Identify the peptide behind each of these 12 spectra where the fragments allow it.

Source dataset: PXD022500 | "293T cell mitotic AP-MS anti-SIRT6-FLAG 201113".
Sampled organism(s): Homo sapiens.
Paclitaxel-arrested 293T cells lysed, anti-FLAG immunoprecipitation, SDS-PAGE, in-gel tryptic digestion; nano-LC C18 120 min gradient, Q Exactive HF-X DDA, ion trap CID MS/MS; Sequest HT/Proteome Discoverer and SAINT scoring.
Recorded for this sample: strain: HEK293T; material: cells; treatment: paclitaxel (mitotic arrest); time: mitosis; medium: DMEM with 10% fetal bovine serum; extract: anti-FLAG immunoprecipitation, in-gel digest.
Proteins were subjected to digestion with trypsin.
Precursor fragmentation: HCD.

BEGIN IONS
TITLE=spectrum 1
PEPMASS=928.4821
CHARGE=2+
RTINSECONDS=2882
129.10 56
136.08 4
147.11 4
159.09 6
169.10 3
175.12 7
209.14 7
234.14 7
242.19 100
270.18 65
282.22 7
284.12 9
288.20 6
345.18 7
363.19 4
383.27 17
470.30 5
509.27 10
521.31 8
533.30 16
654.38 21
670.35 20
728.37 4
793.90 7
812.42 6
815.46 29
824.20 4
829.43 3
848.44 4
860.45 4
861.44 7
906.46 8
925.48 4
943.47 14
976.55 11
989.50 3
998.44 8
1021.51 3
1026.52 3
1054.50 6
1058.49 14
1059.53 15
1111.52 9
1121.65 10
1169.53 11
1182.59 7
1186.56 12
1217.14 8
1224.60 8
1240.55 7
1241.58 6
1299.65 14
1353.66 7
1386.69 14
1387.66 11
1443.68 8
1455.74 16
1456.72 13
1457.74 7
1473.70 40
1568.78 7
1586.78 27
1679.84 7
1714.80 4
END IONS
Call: [Carbamidomethyl]-VLISSLQDC[Carbamidomethyl]LHGIESK
How sure: likely, 65%
Assignments:
a1	129.10
y1	147.11
y2	234.14
a2	242.19
b2	270.18
y3-18	345.18
y3	363.19
b3	383.27
b4	470.30
y5	533.30
y6	670.35
y14(2+)	793.90
y8	943.47
y9	1058.49
y10-17	1169.53
y10	1186.56
y11	1299.65
y12	1386.69
y13	1473.70
y14-18	1568.78
y14	1586.78

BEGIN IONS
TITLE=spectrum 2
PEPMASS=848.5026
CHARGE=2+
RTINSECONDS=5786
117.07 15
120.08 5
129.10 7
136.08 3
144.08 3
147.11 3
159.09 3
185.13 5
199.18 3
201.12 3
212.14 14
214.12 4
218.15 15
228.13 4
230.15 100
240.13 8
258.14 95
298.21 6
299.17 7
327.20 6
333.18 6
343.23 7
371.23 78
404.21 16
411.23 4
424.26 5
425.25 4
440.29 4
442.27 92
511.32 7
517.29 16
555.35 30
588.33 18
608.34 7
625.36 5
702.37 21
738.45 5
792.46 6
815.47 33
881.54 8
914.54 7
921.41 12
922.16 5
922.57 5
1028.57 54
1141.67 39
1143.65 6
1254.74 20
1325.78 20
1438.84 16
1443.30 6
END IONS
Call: [Carbamidomethyl]-SLLALINVLNALADAK
How sure: likely, 70%
Assignments:
a1	117.07
y1-18	129.10
y1	147.11
int(LA)	185.13
y2-17	201.12
int(NV)	214.12
y2	218.15
int(IN)	228.13
a2	230.15
b2-18	240.13
b2	258.14
int(LLA)	298.21
int(LNA)	299.17
int(INV)	327.20
y3	333.18
a3	343.23
b3	371.23
y4	404.21
b4-18	424.26
int(LINV)	440.29
b4	442.27
y5	517.29
b5	555.35
y6	588.33
y7	702.37
y8	815.47
b8	881.54
y9	914.54
y10	1028.57
y11	1141.67
y12	1254.74
y13	1325.78
y14	1438.84

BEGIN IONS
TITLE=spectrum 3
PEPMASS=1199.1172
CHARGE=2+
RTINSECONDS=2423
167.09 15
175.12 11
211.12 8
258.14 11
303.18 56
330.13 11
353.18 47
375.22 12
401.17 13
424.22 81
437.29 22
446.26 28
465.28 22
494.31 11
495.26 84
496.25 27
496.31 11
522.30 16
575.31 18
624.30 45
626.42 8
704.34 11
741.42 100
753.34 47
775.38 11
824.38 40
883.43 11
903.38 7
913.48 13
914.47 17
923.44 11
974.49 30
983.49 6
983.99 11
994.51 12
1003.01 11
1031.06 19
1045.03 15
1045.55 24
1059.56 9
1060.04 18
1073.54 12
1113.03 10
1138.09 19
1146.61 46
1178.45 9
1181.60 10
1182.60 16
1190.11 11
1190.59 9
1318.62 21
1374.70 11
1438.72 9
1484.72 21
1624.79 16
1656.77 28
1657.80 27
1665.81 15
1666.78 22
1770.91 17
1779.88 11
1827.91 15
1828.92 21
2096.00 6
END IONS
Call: unidentified

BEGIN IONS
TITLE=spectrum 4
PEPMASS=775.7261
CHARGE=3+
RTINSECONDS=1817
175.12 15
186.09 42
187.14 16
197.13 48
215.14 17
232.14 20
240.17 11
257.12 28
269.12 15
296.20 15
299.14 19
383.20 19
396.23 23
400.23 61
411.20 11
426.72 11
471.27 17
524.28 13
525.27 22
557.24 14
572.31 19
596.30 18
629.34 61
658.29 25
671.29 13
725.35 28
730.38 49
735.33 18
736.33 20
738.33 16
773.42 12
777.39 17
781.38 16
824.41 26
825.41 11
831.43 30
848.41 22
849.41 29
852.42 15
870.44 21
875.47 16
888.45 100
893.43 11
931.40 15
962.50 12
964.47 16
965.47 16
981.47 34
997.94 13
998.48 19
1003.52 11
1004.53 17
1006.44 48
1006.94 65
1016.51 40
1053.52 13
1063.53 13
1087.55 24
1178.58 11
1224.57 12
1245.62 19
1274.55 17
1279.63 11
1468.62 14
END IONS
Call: [Carbamidomethyl]-AGAPGIQEAEVSAAQGTTGTAPGAR
How sure: toss-up, 40%
Assignments:
y1	175.12
b2	186.09
b3	257.12
y4-17	383.20
int(PGIQ)	396.23
y4	400.23
b5	411.20
y5	471.27
b6	524.28
int(PGIQE)	525.27
y6	572.31
int(PGIQEA)	596.30
y7	629.34
y8	730.38
b8	781.38
y9	831.43
b9	852.42
y10-18	870.44
y10	888.45
b10	981.47
y11	1016.51
y12	1087.55
y14	1245.62

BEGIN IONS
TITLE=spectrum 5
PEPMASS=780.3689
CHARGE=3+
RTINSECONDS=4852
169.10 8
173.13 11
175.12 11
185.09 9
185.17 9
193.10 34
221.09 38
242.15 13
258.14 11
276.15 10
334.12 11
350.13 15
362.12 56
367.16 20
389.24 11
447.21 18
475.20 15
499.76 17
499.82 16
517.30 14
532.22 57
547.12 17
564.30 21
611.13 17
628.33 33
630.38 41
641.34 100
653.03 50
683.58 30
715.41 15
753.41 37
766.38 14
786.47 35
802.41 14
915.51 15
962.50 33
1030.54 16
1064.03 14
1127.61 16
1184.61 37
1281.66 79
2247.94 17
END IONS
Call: C[Pyro-carbamidomethyl]FAIGYEFSPGPDEGVIQLEK
How sure: likely, 70%
Assignments:
int(SP)	185.09
int(GY-28)	193.10
int(GY)	221.09
int(IQ)	242.15
y2-18	258.14
y2	276.15
a3	334.12
int(GYE)	350.13
b3	362.12
int(PGPD)	367.16
y3	389.24
a4	447.21
b4	475.20
y4	517.30
b5	532.22
y10(2+)	564.30
y5	630.38
y12(2+)	641.34
y7	786.47
y8	915.51
y9	1030.54
y10	1127.61
y11	1184.61
y12	1281.66

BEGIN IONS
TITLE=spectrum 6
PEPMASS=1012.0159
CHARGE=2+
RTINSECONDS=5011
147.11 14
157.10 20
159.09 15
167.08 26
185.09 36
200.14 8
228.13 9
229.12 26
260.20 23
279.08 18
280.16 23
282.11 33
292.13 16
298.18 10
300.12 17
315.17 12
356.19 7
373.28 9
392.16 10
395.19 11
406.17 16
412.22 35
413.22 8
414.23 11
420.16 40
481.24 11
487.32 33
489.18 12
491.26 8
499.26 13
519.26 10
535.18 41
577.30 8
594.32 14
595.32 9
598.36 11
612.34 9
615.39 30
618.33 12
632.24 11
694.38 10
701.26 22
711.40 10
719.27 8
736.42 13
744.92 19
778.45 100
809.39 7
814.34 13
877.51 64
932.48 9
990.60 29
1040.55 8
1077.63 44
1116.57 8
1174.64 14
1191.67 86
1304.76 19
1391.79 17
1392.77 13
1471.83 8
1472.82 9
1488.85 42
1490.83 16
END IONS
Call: C[Pyro-carbamidomethyl]YLDPSLNSLVYQNILK
How sure: likely, 70%
Assignments:
y1	147.11
int(PS-28)	157.10
int(PS-18)	167.08
int(PS)	185.09
int(LN-28)	200.14
int(LN)	228.13
int(LD)	229.12
y2	260.20
a2	279.08
int(PSL-18)	280.16
int(DPS-18)	282.11
int(YQ)	292.13
int(PSL)	298.18
int(DPS)	300.12
int(QNI)	356.19
y3	373.28
a3	392.16
int(YQN)	406.17
int(PSLN)	412.22
int(NSLV)	414.23
b3	420.16
y4	487.32
int(YQNI)	519.26
b4	535.18
y5-17	598.36
int(PSLNSL)	612.34
y5	615.39
b5	632.24
b6-18	701.26
b6	719.27
y13-17(2+)	736.42
y13(2+)	744.92
y6	778.45
b7-18	814.34
y7	877.51
y8	990.60
y9	1077.63
y10-17	1174.64
y10	1191.67
y11	1304.76
y12	1391.79
y13	1488.85

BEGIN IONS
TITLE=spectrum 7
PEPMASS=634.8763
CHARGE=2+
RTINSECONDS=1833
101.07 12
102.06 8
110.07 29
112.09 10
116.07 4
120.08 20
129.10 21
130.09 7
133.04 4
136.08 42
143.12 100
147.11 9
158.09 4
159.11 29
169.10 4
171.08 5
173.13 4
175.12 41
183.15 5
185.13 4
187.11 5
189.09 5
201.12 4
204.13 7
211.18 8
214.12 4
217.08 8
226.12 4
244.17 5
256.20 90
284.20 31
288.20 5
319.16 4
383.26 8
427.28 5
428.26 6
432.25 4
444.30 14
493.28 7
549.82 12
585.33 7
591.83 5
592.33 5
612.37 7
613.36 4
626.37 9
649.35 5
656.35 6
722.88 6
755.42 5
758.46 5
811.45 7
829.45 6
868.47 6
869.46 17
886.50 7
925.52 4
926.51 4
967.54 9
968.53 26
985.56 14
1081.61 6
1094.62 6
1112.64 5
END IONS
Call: [Carbamidomethyl]-LIVNVNDLRR
How sure: very likely, 85%
Assignments:
immonium R-17	112.09
a1	143.12
y1-17	158.09
y1	175.12
int(VN)	214.12
a2	256.20
b2	284.20
b3	383.26
y3-17	427.28
y3	444.30
y8(2+)	493.28
y9(2+)	549.82
p-17(2+)	626.37
y5-17	656.35
y6-17	755.42
y7-18	868.47
y7-17	869.46
y7	886.50
y8-18	967.54
y8-17	968.53
y8	985.56
y9-17	1081.61
b9	1094.62

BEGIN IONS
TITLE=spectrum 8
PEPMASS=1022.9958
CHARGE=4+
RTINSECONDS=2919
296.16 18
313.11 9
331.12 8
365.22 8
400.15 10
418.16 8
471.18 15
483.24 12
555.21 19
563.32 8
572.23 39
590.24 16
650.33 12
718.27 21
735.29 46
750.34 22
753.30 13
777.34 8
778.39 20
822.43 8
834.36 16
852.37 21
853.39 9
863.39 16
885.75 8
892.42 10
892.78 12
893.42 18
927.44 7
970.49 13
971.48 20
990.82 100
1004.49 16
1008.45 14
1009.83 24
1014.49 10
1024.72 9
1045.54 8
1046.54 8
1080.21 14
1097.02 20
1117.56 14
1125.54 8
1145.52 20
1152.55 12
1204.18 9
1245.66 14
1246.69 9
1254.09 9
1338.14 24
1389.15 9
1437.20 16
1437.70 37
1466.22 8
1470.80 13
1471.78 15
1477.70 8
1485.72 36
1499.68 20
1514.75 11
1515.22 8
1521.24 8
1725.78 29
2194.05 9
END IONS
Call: [Carbamidomethyl]-GSESATYVPVAPPTPAWQPEIKPEPAWHDQDETSSVK
How sure: toss-up, 50%
Also possible: GSE[Carbamidomethyl]SATYVPVAPPTPAWQPEIKPEPAWHDQDETSSVK, long shot, 20%
The site of the modification is ambiguous.
Assignments (best match):
int(PPT)	296.16
b3-18	313.11
b3	331.12
int(PVAP)	365.22
b4-18	400.15
b4	418.16
b5-18	471.18
int(PAWQ)	483.24
int(PVAPPT)	563.32
b6-18	572.23
b6	590.24
y6	650.33
b7-18	735.29
y13(2+)	750.34
b7	753.30
b8-18	834.36
b8	852.37
y15(2+)	863.39
y23(3+)	892.42
y8	893.42
y16(2+)	927.44
y26(3+)	990.82
y9	1008.45
y27(3+)	1014.49
y19(2+)	1097.02
y10	1145.52
y20-17(2+)	1152.55
y21(2+)	1254.09
y23(2+)	1338.14
y25(2+)	1437.20
y25(2+) M+1	1437.70
y26(2+)	1485.72
y13	1499.68
y27(2+)	1521.24
y15	1725.78

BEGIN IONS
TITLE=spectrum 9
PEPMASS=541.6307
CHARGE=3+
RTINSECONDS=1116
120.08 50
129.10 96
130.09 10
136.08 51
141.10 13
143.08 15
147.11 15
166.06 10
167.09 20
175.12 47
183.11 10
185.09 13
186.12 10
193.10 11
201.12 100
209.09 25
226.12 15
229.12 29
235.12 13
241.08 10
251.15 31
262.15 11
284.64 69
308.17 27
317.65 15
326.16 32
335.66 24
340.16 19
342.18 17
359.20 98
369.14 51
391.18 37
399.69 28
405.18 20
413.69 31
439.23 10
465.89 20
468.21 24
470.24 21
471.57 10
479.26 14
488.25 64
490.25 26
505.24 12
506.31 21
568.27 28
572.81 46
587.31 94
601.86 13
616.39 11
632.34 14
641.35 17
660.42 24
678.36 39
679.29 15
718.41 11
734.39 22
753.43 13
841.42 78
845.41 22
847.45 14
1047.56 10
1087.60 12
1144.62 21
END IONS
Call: DLLHPSLEEEKK[Carbamidomethyl]K
How sure: long shot, 30%
Also possible: DLLHPSLEEEK[Carbamidomethyl]KK, long shot, 25%; DLLHPSLEE[Carbamidomethyl]EKKK, long shot, 10%; DLLHPSLEEE[Carbamidomethyl]KKK, long shot, 10%
The site of the modification is ambiguous.
Assignments (best match):
y1-18	129.10
y1-17	130.09
y1	147.11
a2	201.12
b2	229.12
b4	479.26
y9(2+)	572.81
y10-18(2+)	632.34
y10(2+)	641.35
y5	718.41
y6	847.45
y8	1047.56
y9	1144.62

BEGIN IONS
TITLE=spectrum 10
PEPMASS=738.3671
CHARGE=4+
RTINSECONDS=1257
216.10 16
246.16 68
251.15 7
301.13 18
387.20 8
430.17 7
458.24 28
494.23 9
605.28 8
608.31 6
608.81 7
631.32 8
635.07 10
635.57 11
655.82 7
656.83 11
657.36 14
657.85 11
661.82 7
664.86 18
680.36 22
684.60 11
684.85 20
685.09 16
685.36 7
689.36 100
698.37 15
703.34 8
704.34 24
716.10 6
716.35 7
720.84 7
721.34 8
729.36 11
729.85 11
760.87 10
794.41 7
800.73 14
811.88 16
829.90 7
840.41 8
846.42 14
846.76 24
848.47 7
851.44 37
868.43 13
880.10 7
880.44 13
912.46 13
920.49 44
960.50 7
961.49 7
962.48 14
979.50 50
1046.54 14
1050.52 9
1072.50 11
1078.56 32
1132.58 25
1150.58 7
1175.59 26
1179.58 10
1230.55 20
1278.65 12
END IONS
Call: TNPTHSATRPQQTSDLHVQGNSSGIFR[Methyl]
How sure: long shot, 35%
Assignments:
b2	216.10
y11(2+)	608.31
y11(2+) M+1	608.81
y12(2+)	664.86
y25(4+)	684.60
y25(4+) M+1	684.85
y25(4+) M+2	685.09
y7	794.41
y22(3+)	800.73
b15(2+)	811.88
y23(3+)	846.42
y23(3+) M+1	846.76
y8	851.44
b16(2+)	868.43
y24(3+)	880.10
y16(2+)	880.44
y25(3+)	912.46
y9-18	961.49
y9-17	962.48
y9	979.50
b19(2+)	1050.52
y10	1078.56
b22(2+)	1179.58

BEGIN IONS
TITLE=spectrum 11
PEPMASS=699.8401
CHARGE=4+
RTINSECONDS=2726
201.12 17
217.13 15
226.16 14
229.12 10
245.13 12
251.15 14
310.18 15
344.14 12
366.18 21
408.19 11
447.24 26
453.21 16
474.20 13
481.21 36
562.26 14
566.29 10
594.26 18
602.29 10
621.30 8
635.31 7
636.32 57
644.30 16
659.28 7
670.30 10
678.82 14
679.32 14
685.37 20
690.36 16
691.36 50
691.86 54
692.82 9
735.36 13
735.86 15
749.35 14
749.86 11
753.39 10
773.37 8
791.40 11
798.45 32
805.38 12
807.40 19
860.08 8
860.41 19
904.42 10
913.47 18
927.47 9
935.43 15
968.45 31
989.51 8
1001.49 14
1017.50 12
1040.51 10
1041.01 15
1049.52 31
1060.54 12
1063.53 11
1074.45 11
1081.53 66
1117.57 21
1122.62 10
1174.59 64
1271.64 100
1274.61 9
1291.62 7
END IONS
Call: unidentified

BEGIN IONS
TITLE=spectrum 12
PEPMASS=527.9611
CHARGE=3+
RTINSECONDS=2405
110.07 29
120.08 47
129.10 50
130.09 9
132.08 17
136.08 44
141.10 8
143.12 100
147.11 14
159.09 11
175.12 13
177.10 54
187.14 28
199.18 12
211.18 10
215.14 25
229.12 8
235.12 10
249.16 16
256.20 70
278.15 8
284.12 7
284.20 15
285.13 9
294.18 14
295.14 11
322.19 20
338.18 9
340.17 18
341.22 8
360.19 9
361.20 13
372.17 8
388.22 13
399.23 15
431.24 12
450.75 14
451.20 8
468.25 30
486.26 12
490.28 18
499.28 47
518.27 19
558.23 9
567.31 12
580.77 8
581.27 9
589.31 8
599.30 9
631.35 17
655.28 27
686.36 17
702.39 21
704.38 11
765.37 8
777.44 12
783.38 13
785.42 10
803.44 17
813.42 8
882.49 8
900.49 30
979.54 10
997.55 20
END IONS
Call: [Carbamidomethyl]-LLDSVPPTAISHFK
How sure: likely, 75%
Assignments:
immonium H	110.07
immonium F	120.08
y1-18	129.10
y1-17	130.09
a1	143.12
y1	147.11
int(LD)	229.12
a2	256.20
b2	284.20
int(HF)	285.13
y2	294.18
int(ISH)	338.18
int(SHF)	372.17
b3	399.23
y3	431.24
y8(2+)	450.75
b4-18	468.25
b4	486.26
y9-18(2+)	490.28
y9(2+)	499.28
y4	518.27
b5-18	567.31
y6	702.39
y7	803.44
y8-18	882.49
y8	900.49
y9-18	979.54
y9	997.55